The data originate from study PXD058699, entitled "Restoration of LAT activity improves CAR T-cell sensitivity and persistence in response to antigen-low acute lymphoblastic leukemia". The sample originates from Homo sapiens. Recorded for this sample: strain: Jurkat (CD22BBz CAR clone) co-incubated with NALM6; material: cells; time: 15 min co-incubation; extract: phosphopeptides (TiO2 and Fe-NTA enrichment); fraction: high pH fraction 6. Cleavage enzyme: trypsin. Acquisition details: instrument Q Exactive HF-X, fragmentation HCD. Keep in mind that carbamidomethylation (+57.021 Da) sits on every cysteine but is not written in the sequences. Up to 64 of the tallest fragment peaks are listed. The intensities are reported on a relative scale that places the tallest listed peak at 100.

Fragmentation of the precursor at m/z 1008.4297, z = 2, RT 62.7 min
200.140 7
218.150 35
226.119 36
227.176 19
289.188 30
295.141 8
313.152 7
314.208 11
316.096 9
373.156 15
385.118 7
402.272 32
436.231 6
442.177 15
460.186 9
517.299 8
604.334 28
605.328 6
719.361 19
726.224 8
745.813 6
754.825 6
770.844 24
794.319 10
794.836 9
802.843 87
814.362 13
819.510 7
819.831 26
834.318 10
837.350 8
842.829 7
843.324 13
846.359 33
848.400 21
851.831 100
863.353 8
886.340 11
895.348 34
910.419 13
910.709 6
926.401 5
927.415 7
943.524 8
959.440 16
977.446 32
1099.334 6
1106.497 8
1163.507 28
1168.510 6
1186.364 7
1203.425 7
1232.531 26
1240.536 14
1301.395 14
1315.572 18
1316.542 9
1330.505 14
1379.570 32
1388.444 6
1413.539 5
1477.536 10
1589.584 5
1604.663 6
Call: LLSPQM(ox)S(ph)GEEEDSDLAAK - 99%
Mods: oxidation on M6 and phosphorylation on S7 | Theoretical neutral mass: 2014.8442 Da | Mass error: +0.3 ppm | Matched intensity: 73% | Backbone bonds with an ion: 14 of 17 | From protein: Huntingtin (HTT, P42858) | Organism: Homo sapiens | Observed mass: 2014.845 Da
Fragment ions: y2-H2O (200.140), y2 (218.150), PQ internal (226.119), b2 (227.176), y3 (289.188), SPQ-H2O internal (295.141), SPQ internal (313.152), b3 (314.208), PQM(ox) internal (373.156), y4 (402.272), SPQM(ox) internal (460.186), y5 (517.299), y6 (604.334), y7 (719.361), y15-H3PO4^2 (802.843), y15-CH4SO^2 (819.831), y15-H2O^2 (842.829), y15-NH3^2 (843.324), y16-H3PO4^2 (846.359), y8 (848.400), y15^2 (851.831), y16-CH4SO^2 (863.353), y16-H2O^2 (886.340), y16^2 (895.348), p-H3PO4^2 (959.440), y9 (977.446), y10 (1106.497), y11 (1163.507), y12-H3PO4 (1232.531), y12 (1330.505), y13-H3PO4 (1379.570), y13-CH4SO (1413.539), y13 (1477.536)